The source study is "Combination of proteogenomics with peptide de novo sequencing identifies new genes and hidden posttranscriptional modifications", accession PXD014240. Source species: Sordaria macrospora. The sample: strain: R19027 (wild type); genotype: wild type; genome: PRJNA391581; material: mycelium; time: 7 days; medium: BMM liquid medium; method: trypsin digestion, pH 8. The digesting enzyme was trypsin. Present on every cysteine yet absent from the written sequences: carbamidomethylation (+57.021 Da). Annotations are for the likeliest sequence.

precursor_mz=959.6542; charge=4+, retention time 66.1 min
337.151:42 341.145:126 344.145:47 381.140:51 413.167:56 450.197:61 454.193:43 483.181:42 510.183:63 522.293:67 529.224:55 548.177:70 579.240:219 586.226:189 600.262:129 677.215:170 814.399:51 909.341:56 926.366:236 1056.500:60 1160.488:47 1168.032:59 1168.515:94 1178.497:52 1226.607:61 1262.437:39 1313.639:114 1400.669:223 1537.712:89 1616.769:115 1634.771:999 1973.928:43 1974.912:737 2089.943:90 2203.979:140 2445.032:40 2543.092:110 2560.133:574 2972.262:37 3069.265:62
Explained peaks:
mz,ion
522.293,y4
814.399,y6 +YE
1056.500,y8 +NQ
1226.607,y10 +GL
1313.639,y11 +S
1400.669,y12 +S
1537.712,y13 +H
1634.771,y14 +P
1974.912,y17 +PQD
2089.943,y18 +D
2203.979,y19 +N
1168.032,y20(2+) +M
2560.133,y22 +PQ
2972.262,y26
344.145,b3 +DVE
529.224,b5 +QG
600.262,b6 +A
1616.769,y14-H2O
2543.092,y22-NH3
454.193,b4-H2O
1178.497,b12-H3PO4
341.145,internal-DPQ
413.167,internal-PGEE
548.177,internal-PS[Phospho]PGE
586.226,internal-PQMND
677.215,internal-PS[Phospho]PGEE
Top hit: DVEQGAPS[Phospho]PGEEPQMNDPQDPHSSGLNQYEFEVK
Confidence: fairly confident
Lower-ranked matches: none close
Molecular formula: C159H236N43O64PS | Calculated monoisotopic mass: 3834.5993 Da | Precursor mass error: -3.0 ppm | Source protein: Transcription factor CBF/NF-Y/archaeal histone domain-containing protein (SMACR_04862, A0A8S8ZU11) | Organism: Sordaria macrospora | Precursor neutral mass: 3834.588 Da